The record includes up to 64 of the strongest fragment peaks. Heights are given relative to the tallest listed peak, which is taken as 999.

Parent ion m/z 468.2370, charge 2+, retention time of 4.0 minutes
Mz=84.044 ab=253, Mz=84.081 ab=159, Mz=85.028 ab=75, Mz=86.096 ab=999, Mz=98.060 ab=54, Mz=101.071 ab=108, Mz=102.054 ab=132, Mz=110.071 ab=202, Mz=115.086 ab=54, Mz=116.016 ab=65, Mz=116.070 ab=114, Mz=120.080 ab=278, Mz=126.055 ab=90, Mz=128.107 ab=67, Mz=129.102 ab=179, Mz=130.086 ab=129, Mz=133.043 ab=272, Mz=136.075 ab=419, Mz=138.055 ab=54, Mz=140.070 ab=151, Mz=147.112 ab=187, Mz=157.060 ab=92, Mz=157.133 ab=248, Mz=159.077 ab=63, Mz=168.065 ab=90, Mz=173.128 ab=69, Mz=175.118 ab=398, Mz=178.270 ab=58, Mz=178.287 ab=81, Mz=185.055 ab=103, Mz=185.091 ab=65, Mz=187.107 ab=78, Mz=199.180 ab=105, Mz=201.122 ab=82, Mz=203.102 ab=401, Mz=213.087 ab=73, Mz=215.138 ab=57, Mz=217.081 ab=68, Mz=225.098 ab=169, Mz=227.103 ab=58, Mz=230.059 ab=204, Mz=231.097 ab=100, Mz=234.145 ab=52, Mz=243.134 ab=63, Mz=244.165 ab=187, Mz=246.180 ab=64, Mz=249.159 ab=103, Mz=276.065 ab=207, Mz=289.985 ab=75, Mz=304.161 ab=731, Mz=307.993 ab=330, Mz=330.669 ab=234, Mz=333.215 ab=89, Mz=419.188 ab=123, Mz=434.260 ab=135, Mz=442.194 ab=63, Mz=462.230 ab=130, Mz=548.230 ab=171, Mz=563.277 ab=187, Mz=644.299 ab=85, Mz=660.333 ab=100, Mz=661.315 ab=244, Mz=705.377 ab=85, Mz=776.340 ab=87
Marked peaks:
- y1, 147.11
- y2, 246.18
- y3, 333.22
- y4, 434.26
- y7, 705.38
- b2, 231.10
- y1-H2O, 129.10
- y1-NH3, 130.09
- b2-H2O, 213.09
- a2, 203.10
- imm(E-H2O), 84.04
- imm(K-NH3), 84.08
- imm(E), 102.05
Sequences that fit:
* TEGDVTSVK (85%)
Modifications: none
Formula: C38H66N10O17
Theoretical neutral mass: 934.4607 Da
Backbone bonds with an ion: 5 of 8
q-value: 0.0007
Protein's organism: Homo sapiens
Order not shown by the fragments: T1-E2, G3-V5

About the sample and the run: The sample was prepared from Homo sapiens. The sample: material: conditioned medium; strain: leader subpopulation. The proteins underwent trypsin digestion. Instrument: Thermo Orbitrap Fusion Lumos Tribrid, HCD.